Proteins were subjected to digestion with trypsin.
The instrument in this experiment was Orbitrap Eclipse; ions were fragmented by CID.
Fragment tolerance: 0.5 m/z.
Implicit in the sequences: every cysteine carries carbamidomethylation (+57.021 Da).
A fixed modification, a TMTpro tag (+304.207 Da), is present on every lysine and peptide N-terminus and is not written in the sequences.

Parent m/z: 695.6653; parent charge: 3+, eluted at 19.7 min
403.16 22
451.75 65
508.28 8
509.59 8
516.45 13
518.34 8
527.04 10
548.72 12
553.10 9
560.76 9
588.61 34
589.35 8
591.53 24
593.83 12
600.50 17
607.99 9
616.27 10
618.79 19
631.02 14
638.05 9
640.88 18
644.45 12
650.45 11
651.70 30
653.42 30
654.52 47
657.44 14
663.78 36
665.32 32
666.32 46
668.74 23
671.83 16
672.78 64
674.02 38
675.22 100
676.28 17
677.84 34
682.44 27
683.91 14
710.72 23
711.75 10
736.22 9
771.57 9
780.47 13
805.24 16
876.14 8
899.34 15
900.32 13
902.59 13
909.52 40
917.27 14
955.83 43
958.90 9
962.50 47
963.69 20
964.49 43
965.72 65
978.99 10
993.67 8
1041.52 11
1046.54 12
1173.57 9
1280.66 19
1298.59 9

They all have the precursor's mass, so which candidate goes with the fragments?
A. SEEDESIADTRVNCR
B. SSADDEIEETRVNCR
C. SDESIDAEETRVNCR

Chosen: B (SSADDEIEETRVNCR).

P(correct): 99%
Explained peaks: y9^2+ = 588.61, b9^2+ = 640.88, y10^2+ = 653.42, b4 = 665.32, b10-H2O^2+ = 682.44, b5 = 780.47, b13^2+ = 876.14, b6 = 909.52, b14^2+ = 955.83, b9 = 1280.66